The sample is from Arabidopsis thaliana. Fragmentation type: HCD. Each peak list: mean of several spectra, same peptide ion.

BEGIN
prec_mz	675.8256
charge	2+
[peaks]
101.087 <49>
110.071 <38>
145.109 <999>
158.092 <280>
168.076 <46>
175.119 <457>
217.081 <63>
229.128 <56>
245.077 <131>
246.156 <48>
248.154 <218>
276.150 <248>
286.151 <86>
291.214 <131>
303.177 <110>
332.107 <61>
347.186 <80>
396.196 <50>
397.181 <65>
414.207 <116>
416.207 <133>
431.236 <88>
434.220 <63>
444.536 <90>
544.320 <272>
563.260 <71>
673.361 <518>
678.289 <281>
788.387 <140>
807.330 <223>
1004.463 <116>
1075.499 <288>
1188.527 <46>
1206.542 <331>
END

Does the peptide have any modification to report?
Yes, the following: an iTRAQ 4-plex tag on the N-terminus.

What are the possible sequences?
[+144.1021]-MASEDEIQGAR
P(correct): 99%

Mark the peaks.
- cleaved tag, 145.109
- y1-NH3, 158.092
- y1, 175.119
- internal-SE, 217.081
- y2-NH3, 229.128
- internal-ED, 245.077
- y2, 246.156
- a1, 248.154
- b1, 276.150
- y3-NH3, 286.151
- y3, 303.177
- internal-SED, 332.107
- b2, 347.186
- y4-NH3, 414.207
- b3-H2O, 416.207
- y4, 431.236
- b3, 434.220
- y5, 544.320
- b4, 563.260
- y6, 673.361
- b5, 678.289
- y7, 788.387
- b6, 807.330
- y9, 1004.463
- y10, 1075.499

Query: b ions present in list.
b1, b2, b3, b4, b5 and b6.

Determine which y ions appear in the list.
y1, y2, y3, y4, y5, y6, y7, y9 and y10.

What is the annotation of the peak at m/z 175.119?
The ion observed at m/z 175.119 is y1. It represents the last residue (R), charge 1+.